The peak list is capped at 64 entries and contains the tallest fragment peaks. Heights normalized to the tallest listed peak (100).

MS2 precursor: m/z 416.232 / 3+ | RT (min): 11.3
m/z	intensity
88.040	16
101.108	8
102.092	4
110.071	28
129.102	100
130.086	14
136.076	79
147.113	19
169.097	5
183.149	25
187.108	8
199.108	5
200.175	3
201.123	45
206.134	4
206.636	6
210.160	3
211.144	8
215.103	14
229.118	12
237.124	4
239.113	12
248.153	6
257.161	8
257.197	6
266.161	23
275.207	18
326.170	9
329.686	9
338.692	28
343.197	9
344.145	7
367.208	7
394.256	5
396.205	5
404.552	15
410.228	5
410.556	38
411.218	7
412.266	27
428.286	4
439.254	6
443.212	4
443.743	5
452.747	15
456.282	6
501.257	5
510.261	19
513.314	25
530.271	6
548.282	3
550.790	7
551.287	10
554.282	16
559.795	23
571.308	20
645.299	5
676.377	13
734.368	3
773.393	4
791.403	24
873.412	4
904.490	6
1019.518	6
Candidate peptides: {"KVDIDYTHKK": "very strong"}
Formula: C56H91N15O17
Matched intensity: 91%
Bonds covered: 9 of 9
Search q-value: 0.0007
Precursor neutral mass: 1245.674 Da
Identified fragments:
y1 +K	147.113
y2 +K	275.207
y3 +H	412.266
y3^2	206.636
y4 +T	513.314
y4^2	257.161
y5 +Y	676.377
y5^2	338.692
y6 +D	791.403
y6^2	396.205
y7 +I	904.490
y7^2	452.747
y8 +D	1019.518
y8^2	510.261
y9^2 +V	559.795
b3 +KVD	343.197
b4 +I	456.282
b5 +D	571.308
b6 +Y	734.368
b9^2 +THK	550.790
y1-H2O	129.102
y1-NH3	130.086
y2-H2O	257.197
y3-H2O	394.256
y4-H2O^2	248.153
y5-H2O^2	329.686
y6-H2O	773.393
y7-H2O^2	443.743
y8-H2O^2	501.257
y9-NH3^2	551.287
b2-H2O	210.160
b2-NH3	211.144
b3-NH3	326.170
b4-NH3	439.254
b5-NH3	554.282
a1	101.108
a2	200.175
a4	428.286
parent-H2O^3	410.228
parent-NH3^3	410.556
int(VD-CO)	187.108
int(DI-CO)	201.123
int(VD)	215.103
int(DI)	229.118
int(TH)	239.113
int(HK)	266.161
int(DID)	344.145
int(THK)	367.208
int(VDID)	443.212
int(YTHK)	530.271
immonium D	88.040
immonium H	110.071
immonium Y	136.076

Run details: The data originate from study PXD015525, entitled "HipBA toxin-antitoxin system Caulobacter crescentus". Biological source: Caulobacter vibrioides NA1000. The study examines three hipBA toxin-antitoxin modules in Caulobacter crescentus and their role in antibiotic persistence and phosphorylation of aminoacyl-tRNA synthetases. These runs are an initial phosphoproteome of unstressed wild-type NA1000 in exponential growth, analysed as strong cation exchange fractions enriched for phosphopeptides. Proteins were cut into peptides with trypsin. Acquired on Q Exactive with HCD.